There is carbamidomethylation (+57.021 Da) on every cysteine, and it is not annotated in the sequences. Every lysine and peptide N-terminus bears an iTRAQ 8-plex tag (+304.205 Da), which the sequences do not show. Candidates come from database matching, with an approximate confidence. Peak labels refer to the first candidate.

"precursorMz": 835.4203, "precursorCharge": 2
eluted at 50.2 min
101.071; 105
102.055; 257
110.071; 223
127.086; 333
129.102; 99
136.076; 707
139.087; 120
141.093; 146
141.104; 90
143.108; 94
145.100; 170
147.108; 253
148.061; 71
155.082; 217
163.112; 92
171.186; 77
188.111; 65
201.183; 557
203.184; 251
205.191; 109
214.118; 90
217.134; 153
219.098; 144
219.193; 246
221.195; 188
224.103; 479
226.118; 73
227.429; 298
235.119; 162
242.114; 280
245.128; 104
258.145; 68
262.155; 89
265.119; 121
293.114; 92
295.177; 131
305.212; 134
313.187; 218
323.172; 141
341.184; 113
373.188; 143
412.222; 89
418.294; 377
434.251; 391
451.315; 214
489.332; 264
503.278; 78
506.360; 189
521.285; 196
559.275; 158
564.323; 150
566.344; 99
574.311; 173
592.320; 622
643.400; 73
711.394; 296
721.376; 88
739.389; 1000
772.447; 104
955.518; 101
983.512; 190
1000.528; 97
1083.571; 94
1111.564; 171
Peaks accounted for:
m/z 101.071: Q immonium
m/z 102.055: E immonium
m/z 148.061: y1
m/z 219.098: y2
m/z 224.103: internal-PGS-H2O
m/z 242.114: internal-PGS
m/z 258.145: internal-SVA
m/z 305.212: intact tag
m/z 373.188: internal-PFQ
m/z 434.251: b1
m/z 503.278: b2-H2O
m/z 521.285: b2
m/z 559.275: y6
m/z 564.323: a3
m/z 574.311: b3-H2O
m/z 592.320: b3
m/z 711.394: a4
m/z 721.376: b4-H2O
m/z 739.389: b4
m/z 955.518: a6
m/z 983.512: b6
m/z 1083.571: a7
m/z 1111.564: b7
Peptide call: ESAFPFQPGSVAE
How sure: secure
Next best: -
PTMs: only the fixed ones
Elemental formula: C69[13C]7H112N17[15N]O24
Monoisotopic mass: 1668.8302 Da
Bonds covered: 8 of 12
Observed mass: 1668.826 Da
Peptide ends: one end was not made by the enzyme
Order not fixed by the main ion series: P5-F6, P8-V11

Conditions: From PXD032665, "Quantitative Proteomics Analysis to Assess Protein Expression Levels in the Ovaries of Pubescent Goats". The sample comes from Capra hircus. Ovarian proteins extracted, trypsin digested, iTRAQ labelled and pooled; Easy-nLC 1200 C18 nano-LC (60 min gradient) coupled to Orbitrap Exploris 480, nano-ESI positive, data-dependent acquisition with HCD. Conditions of this sample: strain: Anhui white goat; material: ovary; itraq mix: prepubertal and pubertal ovaries. Digestion protease: trypsin.